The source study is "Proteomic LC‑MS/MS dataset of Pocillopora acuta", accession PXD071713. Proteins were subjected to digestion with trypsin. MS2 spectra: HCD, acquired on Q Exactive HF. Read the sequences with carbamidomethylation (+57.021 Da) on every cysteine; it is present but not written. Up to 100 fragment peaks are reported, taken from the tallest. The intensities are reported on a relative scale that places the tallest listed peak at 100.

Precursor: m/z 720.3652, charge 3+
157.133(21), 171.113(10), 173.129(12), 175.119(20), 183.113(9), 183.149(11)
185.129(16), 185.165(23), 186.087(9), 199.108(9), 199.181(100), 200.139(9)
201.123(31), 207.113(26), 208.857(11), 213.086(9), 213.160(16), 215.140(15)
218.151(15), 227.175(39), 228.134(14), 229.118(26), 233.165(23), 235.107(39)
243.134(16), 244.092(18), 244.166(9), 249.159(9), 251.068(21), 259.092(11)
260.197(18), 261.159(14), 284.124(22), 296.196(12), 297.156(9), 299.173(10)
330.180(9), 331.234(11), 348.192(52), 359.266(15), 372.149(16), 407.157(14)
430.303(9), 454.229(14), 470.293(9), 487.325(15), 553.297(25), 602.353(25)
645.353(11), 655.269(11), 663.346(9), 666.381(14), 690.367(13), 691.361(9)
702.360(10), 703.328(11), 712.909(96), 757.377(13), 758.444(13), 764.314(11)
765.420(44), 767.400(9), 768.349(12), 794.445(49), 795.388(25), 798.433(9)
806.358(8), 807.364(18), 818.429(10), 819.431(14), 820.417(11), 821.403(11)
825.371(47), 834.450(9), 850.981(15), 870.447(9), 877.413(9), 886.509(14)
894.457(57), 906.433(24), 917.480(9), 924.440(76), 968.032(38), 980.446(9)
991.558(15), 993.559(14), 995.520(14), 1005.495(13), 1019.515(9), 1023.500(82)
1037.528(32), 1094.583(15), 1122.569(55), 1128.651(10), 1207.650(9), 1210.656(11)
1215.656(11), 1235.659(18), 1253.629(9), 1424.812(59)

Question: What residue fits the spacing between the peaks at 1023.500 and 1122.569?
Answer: The interval measures 99.069 and matches valine (V), residue mass 99.068.

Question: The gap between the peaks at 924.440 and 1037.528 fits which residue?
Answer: It works out to 113.088, which fits leucine or isoleucine (L/I) (residue mass 113.084).

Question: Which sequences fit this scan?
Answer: AGGGEPADLGVIVEEYDQVLK
Probability: 0.99

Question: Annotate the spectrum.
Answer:
1023.500	y(8)
924.440	b(11)
894.457	y(7)
1122.569	y(9)
825.371	b(10)
765.420	y(6)
1037.528	b(12)
602.353	y(5)
553.297	PADLGV internal
906.433	b(11)-18
284.124	GEP internal
1235.659	y(10)
244.092	GGE internal
807.364	b(10)-18
260.197	y(2)
372.149	b(5)
487.325	y(4)
359.266	y(3)
454.229	PADLG internal
407.157	YDQ internal
1005.495	y(8)-18
768.349	b(9)
655.269	b(8)
1019.515	b(12)-18
470.293	y(4)-17
186.087	b(3)
244.166	y(4)(2+)

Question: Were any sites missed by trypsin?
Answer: Missed sites: 0.